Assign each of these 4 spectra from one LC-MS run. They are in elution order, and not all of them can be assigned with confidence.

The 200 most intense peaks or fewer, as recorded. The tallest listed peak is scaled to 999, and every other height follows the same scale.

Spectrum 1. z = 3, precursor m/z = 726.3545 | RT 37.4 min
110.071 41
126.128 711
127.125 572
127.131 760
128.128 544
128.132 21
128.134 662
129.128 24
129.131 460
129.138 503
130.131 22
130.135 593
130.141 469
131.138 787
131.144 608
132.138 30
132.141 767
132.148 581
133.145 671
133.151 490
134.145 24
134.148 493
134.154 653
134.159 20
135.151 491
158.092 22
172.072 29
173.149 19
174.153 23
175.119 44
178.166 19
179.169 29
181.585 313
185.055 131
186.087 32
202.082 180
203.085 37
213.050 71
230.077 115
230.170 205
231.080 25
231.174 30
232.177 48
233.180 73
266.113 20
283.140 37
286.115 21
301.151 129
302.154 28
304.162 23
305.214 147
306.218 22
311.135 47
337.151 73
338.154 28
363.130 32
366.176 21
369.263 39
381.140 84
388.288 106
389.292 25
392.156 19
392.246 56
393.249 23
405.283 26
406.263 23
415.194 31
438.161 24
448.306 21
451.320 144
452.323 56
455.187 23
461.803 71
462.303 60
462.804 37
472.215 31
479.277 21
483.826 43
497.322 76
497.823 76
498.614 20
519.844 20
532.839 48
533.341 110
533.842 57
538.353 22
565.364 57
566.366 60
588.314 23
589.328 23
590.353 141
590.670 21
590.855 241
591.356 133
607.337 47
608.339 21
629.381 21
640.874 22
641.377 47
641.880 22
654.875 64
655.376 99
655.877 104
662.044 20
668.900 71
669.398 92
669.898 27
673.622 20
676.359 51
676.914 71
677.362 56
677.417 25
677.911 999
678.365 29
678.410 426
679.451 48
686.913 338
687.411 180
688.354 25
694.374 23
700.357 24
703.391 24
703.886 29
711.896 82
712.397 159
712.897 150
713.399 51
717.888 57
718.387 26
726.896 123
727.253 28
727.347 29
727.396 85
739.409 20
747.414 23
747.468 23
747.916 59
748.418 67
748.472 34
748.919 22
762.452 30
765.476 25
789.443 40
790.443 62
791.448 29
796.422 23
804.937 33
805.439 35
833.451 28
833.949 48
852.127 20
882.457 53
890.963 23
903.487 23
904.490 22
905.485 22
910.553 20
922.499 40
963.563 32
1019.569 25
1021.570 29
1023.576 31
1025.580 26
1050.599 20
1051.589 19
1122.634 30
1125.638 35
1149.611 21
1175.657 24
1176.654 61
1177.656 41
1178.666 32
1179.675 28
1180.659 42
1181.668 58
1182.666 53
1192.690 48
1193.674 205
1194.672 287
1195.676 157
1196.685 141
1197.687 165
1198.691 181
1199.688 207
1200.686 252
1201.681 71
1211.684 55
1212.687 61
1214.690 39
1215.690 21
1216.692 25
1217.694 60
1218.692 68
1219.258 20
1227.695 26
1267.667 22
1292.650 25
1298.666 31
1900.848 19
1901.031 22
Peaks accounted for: 369.263: b1^2+ +[+304.2071]-K[+304.2071], 461.803: b3^2+ +AN, 497.322: b4^2+ +A, 532.839: b5^2+ +A, 590.353: b6^2+ +D, 654.875: b7^2+ +E, 711.896: b8^2+ +N, 747.414: b9^2+ +A, 202.082: y2-98, 301.151: y3-98, 415.194: y4-98, 472.215: y5-98, 305.214: intact tag, 126.128: tag reporter, 127.125: tag reporter, 127.131: tag reporter, 128.128: tag reporter, 128.132: tag reporter, 128.134: tag reporter, 129.128: tag reporter, 129.131: tag reporter, 129.138: tag reporter, 130.131: tag reporter, 130.135: tag reporter, 130.141: tag reporter, 131.138: tag reporter, 131.144: tag reporter, 132.138: tag reporter, 132.141: tag reporter, 132.148: tag reporter, 133.145: tag reporter, 133.151: tag reporter, 134.145: tag reporter, 134.148: tag reporter, 134.154: tag reporter, 134.159: tag reporter, 135.151: tag reporter, 203.085: y2-98 isotope, 302.154: y3-98 isotope, 306.218: intact tag isotope, 462.303: b3^2+ isotope, 462.804: b3^2+ 2nd isotope, 497.823: b4^2+ isotope, 655.376: b7^2+ isotope, 655.877: b7^2+ 2nd isotope
Candidate sequences: {"[+304.2071]-K[+304.2071]ANAADENANGNVS[+79.9663]N": 0.90}
Formula: C73[13C]14H144N23[15N]4O35P; Error: +0.5 ppm; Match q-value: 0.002

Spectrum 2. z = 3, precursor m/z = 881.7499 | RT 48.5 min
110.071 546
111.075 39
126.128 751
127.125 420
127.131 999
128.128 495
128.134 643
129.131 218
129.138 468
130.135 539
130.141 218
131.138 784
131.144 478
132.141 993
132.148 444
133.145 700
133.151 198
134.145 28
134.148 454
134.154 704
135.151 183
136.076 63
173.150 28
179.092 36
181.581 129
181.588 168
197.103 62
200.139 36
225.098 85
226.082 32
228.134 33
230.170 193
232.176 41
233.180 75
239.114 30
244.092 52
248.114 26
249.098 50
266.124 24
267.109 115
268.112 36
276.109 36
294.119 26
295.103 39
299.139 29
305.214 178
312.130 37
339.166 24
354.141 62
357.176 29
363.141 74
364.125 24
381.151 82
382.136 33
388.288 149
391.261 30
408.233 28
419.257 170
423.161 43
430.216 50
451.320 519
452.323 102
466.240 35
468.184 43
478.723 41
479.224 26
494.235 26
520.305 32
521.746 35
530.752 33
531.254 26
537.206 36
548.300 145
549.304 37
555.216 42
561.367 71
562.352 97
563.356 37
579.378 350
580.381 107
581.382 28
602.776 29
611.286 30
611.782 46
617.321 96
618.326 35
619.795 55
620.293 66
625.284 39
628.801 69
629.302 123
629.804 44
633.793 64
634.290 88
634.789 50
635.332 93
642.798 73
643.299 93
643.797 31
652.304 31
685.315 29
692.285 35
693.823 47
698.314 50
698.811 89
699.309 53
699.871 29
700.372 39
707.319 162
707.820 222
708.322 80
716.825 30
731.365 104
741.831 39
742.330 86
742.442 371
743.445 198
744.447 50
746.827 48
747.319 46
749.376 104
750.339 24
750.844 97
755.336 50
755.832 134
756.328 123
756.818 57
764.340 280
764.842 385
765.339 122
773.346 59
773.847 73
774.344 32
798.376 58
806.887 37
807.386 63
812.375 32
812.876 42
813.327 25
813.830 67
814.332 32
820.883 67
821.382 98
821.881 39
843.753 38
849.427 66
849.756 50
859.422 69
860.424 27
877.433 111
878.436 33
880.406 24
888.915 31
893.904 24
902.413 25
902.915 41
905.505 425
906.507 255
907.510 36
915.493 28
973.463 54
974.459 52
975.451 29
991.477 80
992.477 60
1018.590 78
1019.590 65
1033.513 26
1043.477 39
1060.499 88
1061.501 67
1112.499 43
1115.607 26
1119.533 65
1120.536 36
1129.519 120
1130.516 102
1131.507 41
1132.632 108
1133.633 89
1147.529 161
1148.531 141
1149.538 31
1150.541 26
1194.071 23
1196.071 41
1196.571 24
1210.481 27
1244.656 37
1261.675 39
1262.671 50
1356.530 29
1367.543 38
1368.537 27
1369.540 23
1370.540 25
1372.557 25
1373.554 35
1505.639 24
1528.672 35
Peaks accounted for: 451.320: y1 +K[+304.2071], 579.378: y2 +Q, 742.442: y3 +Y, 905.505: y4 +Y, 1018.590: y5 +I, 1132.632: y6 +N, 1261.675: y7 +E, 699.871: y8^2+ +H, 742.330: y15^3+, 419.257: b1 +[+304.2071]-N, 548.300: b2 +E, 635.332: b3 +S, 749.376: b4 +N, 877.433: b5 +Q, 991.477: b6 +N, 813.327: b11^2+, 561.367: y2-18, 562.352: y2-17, 1115.607: y6-17, 1244.656: y7-17, 617.321: b3-18, 731.365: b4-18, 859.422: b5-18, 973.463: b6-18, 1060.499: b7-98, 1147.529: b8-98, 642.798: b9-98^2+, 707.319: b10-98^2+, 764.340: b11-98^2+, 820.883: b12-98^2+, 902.413: b13-98^2+, 391.261: a1, 520.305: a2, 197.103: internal SH-28, 200.139: internal NI-28, 225.098: internal SH, 226.082: internal EN-18, 228.134: internal NI, 239.114: internal HE-28, 244.092: internal EN, 249.098: internal HE-18, 267.109: internal HE, 339.166: internal ENI-18, 354.141: internal SHE, 357.176: internal ENI, 363.141: internal HEN-18, 381.151: internal HEN, 468.184: internal SHEN, 494.235: internal HENI, 110.071: imm. H, 136.076: imm. Y, 305.214: intact tag, 126.128: tag reporter, 127.125: tag reporter, 127.131: tag reporter, 128.128: tag reporter, 128.134: tag reporter, 129.131: tag reporter, 129.138: tag reporter, 130.135: tag reporter, 130.141: tag reporter, 131.138: tag reporter, 131.144: tag reporter, 132.141: tag reporter, 132.148: tag reporter, 133.145: tag reporter, 133.151: tag reporter, 134.145: tag reporter, 134.148: tag reporter, 134.154: tag reporter, 135.151: tag reporter, 111.075: imm. H isotope, 268.112: internal HE isotope, 452.323: y1 isotope, 549.304: b2 isotope, 563.356: y2-17 isotope, 580.381: y2 isotope, 581.382: y2 2nd isotope, 618.326: b3-18 isotope, 643.299: b9-98^2+ isotope, 643.797: b9-98^2+ 2nd isotope, 700.372: y8^2+ isotope, 707.820: b10-98^2+ isotope, 708.322: b10-98^2+ 2nd isotope, 743.445: y3 isotope, 744.447: y3 2nd isotope, 764.842: b11-98^2+ isotope, 765.339: b11-98^2+ 2nd isotope, 821.382: b12-98^2+ isotope, 821.881: b12-98^2+ 2nd isotope, 860.424: b5-18 isotope, 878.436: b5 isotope, 902.915: b13-98^2+ isotope, 906.507: y4 isotope, 907.510: y4 2nd isotope, 974.459: b6-18 isotope, 992.477: b6 isotope, 1019.590: y5 isotope, 1061.501: b7-98 isotope, 1133.633: y6 isotope, 1148.531: b8-98 isotope, 1149.538: b8-98 2nd isotope, 1150.541: b8-98 3rd isotope, 1262.671: y7 isotope
Candidate sequences: {"[+304.2071]-NESNQNS[+79.9663]SHENIYYQK[+304.2071]": 0.75, "[+304.2071]-NESNQNSS[+79.9663]HENIYYQK[+304.2071]": 0.25}
Positional isomers that this scan does not fully resolve.

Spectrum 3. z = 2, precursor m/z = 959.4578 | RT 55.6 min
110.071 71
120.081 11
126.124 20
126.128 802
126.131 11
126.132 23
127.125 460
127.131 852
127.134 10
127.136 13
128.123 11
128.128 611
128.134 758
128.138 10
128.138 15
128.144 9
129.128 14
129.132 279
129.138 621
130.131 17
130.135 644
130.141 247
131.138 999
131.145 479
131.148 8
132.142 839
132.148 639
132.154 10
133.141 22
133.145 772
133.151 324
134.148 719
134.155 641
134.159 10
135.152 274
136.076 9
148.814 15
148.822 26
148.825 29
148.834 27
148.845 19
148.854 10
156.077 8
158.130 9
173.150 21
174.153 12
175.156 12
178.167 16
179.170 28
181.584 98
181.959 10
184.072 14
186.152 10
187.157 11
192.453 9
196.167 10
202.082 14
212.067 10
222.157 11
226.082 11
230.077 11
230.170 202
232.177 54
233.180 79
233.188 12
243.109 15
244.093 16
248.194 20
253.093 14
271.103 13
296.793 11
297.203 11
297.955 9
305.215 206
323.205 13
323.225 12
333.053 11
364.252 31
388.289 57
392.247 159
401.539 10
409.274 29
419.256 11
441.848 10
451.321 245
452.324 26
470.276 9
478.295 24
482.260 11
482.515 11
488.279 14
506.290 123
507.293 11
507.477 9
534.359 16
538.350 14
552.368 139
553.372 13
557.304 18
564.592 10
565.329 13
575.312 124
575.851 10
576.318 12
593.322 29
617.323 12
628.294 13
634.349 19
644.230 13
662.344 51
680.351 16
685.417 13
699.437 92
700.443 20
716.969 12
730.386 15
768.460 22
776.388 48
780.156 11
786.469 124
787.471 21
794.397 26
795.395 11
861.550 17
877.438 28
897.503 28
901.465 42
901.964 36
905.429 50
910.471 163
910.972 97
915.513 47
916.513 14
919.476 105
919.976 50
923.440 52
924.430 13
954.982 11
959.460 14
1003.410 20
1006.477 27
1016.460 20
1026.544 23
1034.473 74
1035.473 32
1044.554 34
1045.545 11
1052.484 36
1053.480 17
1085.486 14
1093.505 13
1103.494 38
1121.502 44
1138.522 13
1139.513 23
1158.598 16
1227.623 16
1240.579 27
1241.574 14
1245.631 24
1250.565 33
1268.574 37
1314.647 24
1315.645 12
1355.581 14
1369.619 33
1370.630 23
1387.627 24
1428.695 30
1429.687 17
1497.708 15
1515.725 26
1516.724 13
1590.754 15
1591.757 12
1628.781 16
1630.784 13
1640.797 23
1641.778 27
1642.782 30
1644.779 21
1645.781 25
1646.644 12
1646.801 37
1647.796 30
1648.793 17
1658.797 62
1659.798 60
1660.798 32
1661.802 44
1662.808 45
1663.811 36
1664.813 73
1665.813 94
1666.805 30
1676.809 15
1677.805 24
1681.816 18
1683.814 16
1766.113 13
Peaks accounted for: 451.321: y1 +K[+304.2071], 552.368: y2 +T, 699.437: y3 +F, 786.469: y4 +S, 915.513: y5 +E, 1044.554: y6 +E, 1158.598: y7 +N, 392.247: b1 +[+304.2071]-S, 506.290: b2 +N, 593.322: b3 +S, 1003.410: b6 +S[+79.9663]NE, 534.359: y2-18, 768.460: y4-18, 897.503: y5-18, 1026.544: y6-18, 1227.623: y8-98, 1314.647: y9-98, 1428.695: y10-98, 488.279: b2-18, 575.312: b3-18, 662.344: b4-98, 776.388: b5-98, 905.429: b6-98, 1034.473: b7-98, 1121.502: b8-98, 1268.574: b9-98, 1369.619: b10-98, 364.252: a1, 478.295: a2, 565.329: a3, 910.471: precursor-98^2+, 959.460: precursor^2+, 184.072: internal NS-18, 202.082: internal NS, 226.082: internal NE-18, 244.093: internal NE, 120.081: imm. F, 305.215: intact tag, 126.124: tag reporter, 126.128: tag reporter, 126.131: tag reporter, 126.132: tag reporter, 127.125: tag reporter, 127.131: tag reporter, 127.134: tag reporter, 127.136: tag reporter, 128.123: tag reporter, 128.128: tag reporter, 128.134: tag reporter, 128.138: tag reporter, 128.138: tag reporter, 129.128: tag reporter, 129.132: tag reporter, 129.138: tag reporter, 130.131: tag reporter, 130.135: tag reporter, 130.141: tag reporter, 131.138: tag reporter, 131.145: tag reporter, 131.148: tag reporter, 132.142: tag reporter, 132.148: tag reporter, 132.154: tag reporter, 133.141: tag reporter, 133.145: tag reporter, 133.151: tag reporter, 134.148: tag reporter, 134.155: tag reporter, 134.159: tag reporter, 135.152: tag reporter, 452.324: y1 isotope, 507.293: b2 isotope, 553.372: y2 isotope, 576.318: b3-18 isotope, 700.443: y3 isotope, 787.471: y4 isotope, 910.972: precursor-98^2+ isotope, 916.513: y5 isotope, 1035.473: b7-98 isotope, 1315.645: y9-98 isotope, 1370.630: b10-98 isotope, 1429.687: y10-98 isotope
Candidate sequences: {"[+304.2071]-SNSS[+79.9663]NEESFTK[+304.2071]": 0.80, "[+304.2071]-SNS[+79.9663]SNEESFTK[+304.2071]": 0.20}
Positional isomers that this scan does not fully resolve.

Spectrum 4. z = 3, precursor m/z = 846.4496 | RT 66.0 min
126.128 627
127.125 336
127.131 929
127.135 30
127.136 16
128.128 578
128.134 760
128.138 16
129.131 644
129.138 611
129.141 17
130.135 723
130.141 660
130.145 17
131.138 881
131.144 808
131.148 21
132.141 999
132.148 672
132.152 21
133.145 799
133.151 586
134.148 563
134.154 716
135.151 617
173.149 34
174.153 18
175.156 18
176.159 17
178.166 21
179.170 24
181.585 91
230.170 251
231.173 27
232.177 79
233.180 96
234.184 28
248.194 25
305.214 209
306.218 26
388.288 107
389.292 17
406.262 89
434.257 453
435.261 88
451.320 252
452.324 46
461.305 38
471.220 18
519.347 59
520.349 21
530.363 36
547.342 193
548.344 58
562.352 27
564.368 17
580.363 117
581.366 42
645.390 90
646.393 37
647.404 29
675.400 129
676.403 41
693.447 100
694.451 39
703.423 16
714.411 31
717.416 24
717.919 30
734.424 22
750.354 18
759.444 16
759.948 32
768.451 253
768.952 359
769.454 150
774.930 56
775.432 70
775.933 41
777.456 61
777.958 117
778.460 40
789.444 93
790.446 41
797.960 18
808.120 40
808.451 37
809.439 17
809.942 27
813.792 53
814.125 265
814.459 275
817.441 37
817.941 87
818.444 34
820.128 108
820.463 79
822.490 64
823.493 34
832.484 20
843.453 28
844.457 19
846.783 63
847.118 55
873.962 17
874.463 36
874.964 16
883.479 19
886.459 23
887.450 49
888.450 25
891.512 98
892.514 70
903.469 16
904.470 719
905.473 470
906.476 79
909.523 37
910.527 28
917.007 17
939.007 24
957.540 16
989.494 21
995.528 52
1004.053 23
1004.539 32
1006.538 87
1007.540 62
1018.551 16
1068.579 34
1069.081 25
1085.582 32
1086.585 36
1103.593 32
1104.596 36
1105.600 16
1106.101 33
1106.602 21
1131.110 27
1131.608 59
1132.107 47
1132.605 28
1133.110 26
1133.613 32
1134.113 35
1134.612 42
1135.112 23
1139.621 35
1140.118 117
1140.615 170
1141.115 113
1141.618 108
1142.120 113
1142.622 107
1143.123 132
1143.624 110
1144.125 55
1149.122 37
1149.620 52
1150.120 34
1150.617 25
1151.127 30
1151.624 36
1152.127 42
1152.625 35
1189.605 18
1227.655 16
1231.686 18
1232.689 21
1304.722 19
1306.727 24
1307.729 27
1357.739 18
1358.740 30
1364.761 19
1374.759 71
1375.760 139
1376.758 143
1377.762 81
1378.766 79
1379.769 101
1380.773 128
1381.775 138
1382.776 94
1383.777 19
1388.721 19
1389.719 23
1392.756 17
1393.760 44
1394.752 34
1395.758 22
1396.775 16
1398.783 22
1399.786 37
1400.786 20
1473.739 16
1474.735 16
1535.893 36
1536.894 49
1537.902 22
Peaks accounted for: 451.320: y1 +K[+304.2071], 580.363: y2 +E, 693.447: y3 +L, 822.490: y4 +E, 989.494: y5 +S[+79.9663], 817.441: y8^2+ +PK[+304.2071]D, 434.257: b1 +[+304.2071]-E, 547.342: b2 +I, 675.400: b3 +Q, 789.444: b4 +N, 904.470: b5 +D, 717.416: b7^2+ +PK[+304.2071], 774.930: b8^2+ +D, 562.352: y2-18, 891.512: y5-98, 1006.538: y6-98, 1535.893: y8-98, 768.451: y8-98^2+, 886.459: b5-18, 887.450: b5-17, 809.439: b9-98^2+, 873.962: b10-98^2+, 406.262: a1, 519.347: a2, 813.792: precursor-98^3+, 471.220: internal IQND, 530.363: internal PK[+304.2071], 645.390: internal DPK[+304.2071], 305.214: intact tag, 126.128: tag reporter, 127.125: tag reporter, 127.131: tag reporter, 127.135: tag reporter, 127.136: tag reporter, 128.128: tag reporter, 128.134: tag reporter, 128.138: tag reporter, 129.131: tag reporter, 129.138: tag reporter, 129.141: tag reporter, 130.135: tag reporter, 130.141: tag reporter, 130.145: tag reporter, 131.138: tag reporter, 131.144: tag reporter, 131.148: tag reporter, 132.141: tag reporter, 132.148: tag reporter, 132.152: tag reporter, 133.145: tag reporter, 133.151: tag reporter, 134.148: tag reporter, 134.154: tag reporter, 135.151: tag reporter, 306.218: intact tag isotope, 435.261: b1 isotope, 452.324: y1 isotope, 520.349: a2 isotope, 548.344: b2 isotope, 581.366: y2 isotope, 646.393: internal DPK[+304.2071] isotope, 676.403: b3 isotope, 694.451: y3 isotope, 717.919: b7^2+ isotope, 768.952: y8-98^2+ isotope, 769.454: y8-98^2+ 2nd isotope, 775.432: b8^2+ isotope, 775.933: b8^2+ 2nd isotope, 790.446: b4 isotope, 809.942: b9-98^2+ isotope, 823.493: y4 isotope, 874.463: b10-98^2+ isotope, 874.964: b10-98^2+ 2nd isotope, 888.450: b5-17 isotope, 892.514: y5-98 isotope, 905.473: b5 isotope, 906.476: b5 2nd isotope, 1007.540: y6-98 isotope, 1536.894: y8-98 isotope, 1537.902: y8-98 2nd isotope
Candidate sequences: {"[+304.2071]-EIQNDPK[+304.2071]DS[+79.9663]ELEK[+304.2071]": 0.99}
Formula: C88[13C]21H181N20[15N]6O39P; Error: +1.0 ppm; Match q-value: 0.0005

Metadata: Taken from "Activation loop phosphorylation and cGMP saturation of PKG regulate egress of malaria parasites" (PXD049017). The origin of the sample is Plasmodium falciparum 3D7. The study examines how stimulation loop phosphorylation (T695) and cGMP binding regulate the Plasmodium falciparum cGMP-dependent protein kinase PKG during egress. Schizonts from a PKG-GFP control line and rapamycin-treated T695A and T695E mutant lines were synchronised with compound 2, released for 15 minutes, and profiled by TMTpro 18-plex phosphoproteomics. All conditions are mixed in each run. Experimental condition: strain: 3D7; material: schizonts; treatment: compound 2 for 2 h then washout for 15 min; extract: phosphopeptides (SMOAC TiO2 and Fe-NTA), high pH reversed-phase fraction; tmt mix: PKG-GFP control, pkg T695A and pkg T695E lines (rapamycin treated), 3 biological x 2 technical replicates; fraction: 4. Proteins were subjected to digestion with trypsin. Instrument = Orbitrap Eclipse; fragmentation = HCD.